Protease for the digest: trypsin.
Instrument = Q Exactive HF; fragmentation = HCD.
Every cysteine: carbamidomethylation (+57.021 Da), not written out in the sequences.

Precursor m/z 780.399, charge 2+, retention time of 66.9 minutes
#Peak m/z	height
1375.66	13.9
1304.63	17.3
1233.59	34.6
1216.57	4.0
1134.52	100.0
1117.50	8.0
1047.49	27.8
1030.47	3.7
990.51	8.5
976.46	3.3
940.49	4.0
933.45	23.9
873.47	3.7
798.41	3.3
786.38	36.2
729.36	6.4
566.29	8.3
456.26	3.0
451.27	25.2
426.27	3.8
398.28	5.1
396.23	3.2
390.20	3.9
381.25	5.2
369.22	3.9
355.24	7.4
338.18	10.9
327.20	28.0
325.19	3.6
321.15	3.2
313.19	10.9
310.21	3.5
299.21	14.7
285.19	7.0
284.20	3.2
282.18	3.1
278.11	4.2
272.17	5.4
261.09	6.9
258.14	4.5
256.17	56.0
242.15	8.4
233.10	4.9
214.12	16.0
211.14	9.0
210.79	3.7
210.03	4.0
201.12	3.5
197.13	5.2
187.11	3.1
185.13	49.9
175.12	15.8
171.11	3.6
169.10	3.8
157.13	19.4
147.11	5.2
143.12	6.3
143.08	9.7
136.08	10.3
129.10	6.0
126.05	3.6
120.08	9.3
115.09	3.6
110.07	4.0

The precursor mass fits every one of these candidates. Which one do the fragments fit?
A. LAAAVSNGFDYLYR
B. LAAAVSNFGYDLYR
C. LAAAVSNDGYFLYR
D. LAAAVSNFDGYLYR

Choice B, LAAAVSNFGYDLYR. Match counts for b and y ions: 14 for A, 16 for B, 13 for C and 14 for D.

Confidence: firm
Explained peaks:
175.12 → y1
338.18 → y2
451.27 → y3
566.29 → y4
729.36 → y5
786.38 → y6
933.45 → y7
1047.49 → y8
1134.52 → y9
1233.59 → y10
1304.63 → y11
1375.66 → y12
185.13 → b2
256.17 → b3
327.20 → b4
426.27 → b5
321.15 → y2-17
1030.47 → y8-17
1117.50 → y9-17
1216.57 → y10-17
157.13 → a2
299.21 → a4
398.28 → a5
115.09 → internal AA-28
143.08 → internal AA
143.12 → internal AV-28
169.10 → internal VS-18
171.11 → internal AV
187.11 → internal VS
214.12 → internal AAA
242.15 → internal AAV
258.14 → internal AVS
313.19 → internal AAAV
120.08 → immonium F
136.08 → immonium Y